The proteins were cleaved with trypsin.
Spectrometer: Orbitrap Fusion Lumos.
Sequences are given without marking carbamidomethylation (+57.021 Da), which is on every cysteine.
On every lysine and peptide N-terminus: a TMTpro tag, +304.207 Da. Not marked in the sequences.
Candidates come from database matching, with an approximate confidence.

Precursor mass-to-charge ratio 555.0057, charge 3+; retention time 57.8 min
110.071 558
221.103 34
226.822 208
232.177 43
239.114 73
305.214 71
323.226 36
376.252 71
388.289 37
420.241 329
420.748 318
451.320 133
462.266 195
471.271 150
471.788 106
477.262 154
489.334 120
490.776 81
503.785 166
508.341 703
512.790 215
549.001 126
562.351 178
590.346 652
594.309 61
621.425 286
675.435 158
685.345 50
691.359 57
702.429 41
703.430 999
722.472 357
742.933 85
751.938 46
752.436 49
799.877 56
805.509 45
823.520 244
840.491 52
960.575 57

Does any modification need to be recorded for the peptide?
Yes, list deamidation on N1.

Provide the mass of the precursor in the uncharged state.
Result 1661.995 Da; calc: (m/z − 1.00728) × 3.

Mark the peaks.
- 451.320: y1
- 508.341: y2
- 621.425: y3
- 722.472: y4
- 823.520: y5
- 960.575: y6
- 420.241: b1
- 477.262: b2
- 590.346: b3
- 703.430: b4
- 840.491: b5
- 420.748: b5++
- 471.271: b6++
- 805.509: y5-H2O
- 471.788: y6-H2O++
- 462.266: b6-H2O++
- 512.790: b7-H2O++
- 562.351: a3
- 675.435: a4
- 549.001: prec-H2O+++
- 221.103: internal-HT-H2O
- 239.114: internal-HT
- 110.071: imm. H
- 305.214: intact tag

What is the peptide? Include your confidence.
- N(deam)GIIHTTIGK: very strong, 99%